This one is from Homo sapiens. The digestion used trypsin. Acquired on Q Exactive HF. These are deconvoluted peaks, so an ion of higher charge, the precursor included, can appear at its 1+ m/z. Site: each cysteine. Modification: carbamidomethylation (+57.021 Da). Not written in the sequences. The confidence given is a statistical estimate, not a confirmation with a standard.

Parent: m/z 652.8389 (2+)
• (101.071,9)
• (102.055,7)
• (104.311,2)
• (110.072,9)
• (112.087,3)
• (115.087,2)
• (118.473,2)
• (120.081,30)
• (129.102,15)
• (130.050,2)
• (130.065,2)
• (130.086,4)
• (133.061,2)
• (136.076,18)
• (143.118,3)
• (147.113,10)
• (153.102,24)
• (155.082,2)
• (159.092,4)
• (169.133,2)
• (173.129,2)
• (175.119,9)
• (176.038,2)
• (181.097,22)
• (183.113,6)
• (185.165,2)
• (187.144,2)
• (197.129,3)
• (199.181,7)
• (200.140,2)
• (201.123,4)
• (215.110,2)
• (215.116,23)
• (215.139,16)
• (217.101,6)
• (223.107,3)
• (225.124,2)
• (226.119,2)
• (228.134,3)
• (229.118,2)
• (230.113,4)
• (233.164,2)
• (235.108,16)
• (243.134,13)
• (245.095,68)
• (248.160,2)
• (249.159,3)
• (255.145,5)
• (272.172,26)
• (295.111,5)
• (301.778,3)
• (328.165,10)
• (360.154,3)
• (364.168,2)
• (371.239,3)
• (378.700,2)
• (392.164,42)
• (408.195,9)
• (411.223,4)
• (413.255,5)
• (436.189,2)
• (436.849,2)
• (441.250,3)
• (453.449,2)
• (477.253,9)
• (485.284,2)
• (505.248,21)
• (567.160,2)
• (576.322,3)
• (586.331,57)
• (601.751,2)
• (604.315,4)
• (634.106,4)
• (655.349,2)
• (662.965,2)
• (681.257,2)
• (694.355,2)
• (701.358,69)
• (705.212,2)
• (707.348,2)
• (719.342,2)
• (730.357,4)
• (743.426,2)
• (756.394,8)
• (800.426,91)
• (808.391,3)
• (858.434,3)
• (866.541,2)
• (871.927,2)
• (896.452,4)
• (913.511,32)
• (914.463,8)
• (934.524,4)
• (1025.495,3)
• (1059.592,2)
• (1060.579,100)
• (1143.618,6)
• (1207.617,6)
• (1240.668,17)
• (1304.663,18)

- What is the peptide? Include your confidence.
  - PM[Oxidation]FIVN[Deamidated]TNVPR (confidence 98%)

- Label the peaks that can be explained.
  Imm-R-NH3 = 112.087 | Imm-F = 120.081 | VP-CO internal = 169.133 | y1 = 175.119 | b2-CH4SO = 181.097 | VP internal = 197.129 | a2 = 217.101 | b2 = 245.095 | y2-NH3 = 255.145 | y2 = 272.172 | M[Oxidation]F internal = 295.111 | b3-CH4SO = 328.165 | a3 = 364.168 | y3 = 371.239 | b3 = 392.164 | M[Oxidation]FI internal = 408.195 | b4-CH4SO = 441.250 | a4 = 477.253 | y4 = 485.284 | b4 = 505.248 | a5 = 576.322 | y5 = 586.331 | b5 = 604.315 | b6-CH4SO = 655.349 | y6 = 701.358 | b6 = 719.342 | b7-CH4SO = 756.394 | y7 = 800.426 | y8 = 913.511 | y9 = 1060.579 | y10-CH4SO = 1143.618 | y10 = 1207.617 | prec = 1304.663

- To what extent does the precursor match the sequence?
  Against the calculated m/z of 652.8370, the error is +2.9 ppm.

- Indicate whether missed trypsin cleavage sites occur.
  Missed cleavages: none.